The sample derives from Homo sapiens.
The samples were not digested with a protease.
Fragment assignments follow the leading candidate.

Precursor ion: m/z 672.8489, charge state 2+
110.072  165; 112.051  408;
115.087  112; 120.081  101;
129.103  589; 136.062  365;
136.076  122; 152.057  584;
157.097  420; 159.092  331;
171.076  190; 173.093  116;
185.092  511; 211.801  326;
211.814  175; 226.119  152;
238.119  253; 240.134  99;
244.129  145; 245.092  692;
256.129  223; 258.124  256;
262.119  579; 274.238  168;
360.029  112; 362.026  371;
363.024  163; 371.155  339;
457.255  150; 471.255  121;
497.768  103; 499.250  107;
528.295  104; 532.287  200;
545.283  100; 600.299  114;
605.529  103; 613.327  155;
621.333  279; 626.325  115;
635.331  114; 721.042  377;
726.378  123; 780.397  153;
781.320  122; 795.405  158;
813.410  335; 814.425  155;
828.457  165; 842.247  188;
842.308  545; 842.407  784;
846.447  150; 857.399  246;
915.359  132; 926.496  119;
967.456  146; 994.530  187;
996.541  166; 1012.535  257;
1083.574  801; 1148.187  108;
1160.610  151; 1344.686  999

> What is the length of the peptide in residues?
A total of 13 residues.

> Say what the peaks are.
y2 +WG: 262.119
y5 +KAA: 532.287
y8 +TNV: 846.447
y10^2 +DK: 545.283
y11 +A: 1160.610
b2 +SP: 185.092
b3 +A: 256.129
b4 +D: 371.155
b5 +K: 499.250
b6 +T: 600.299
b8 +NV: 813.410
b9^2 +K: 471.255
b10 +A: 1012.535
b11 +A: 1083.574
b12^2 +W: 635.331
b3-H2O: 238.119
b8-H2O: 795.405
b10-H2O: 994.530
b10-H2O^2: 497.768
b12-H2O^2: 626.325
a2: 157.097
precursor: 1344.686
int KAAW: 457.255
immonium W: 159.092

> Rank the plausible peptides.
{"SPADKTNVKAAWG": 0.99}

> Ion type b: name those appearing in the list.
b2, b3, b4, b5, b6, b8, b9, b10, b11 and b12.

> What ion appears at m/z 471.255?
What appears at m/z 471.255 is b9^2, namely the first 9 residues (SPADKTNVK), charge 2+.

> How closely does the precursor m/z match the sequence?
From the calculated m/z, 672.8490, an error of -0.1 ppm follows.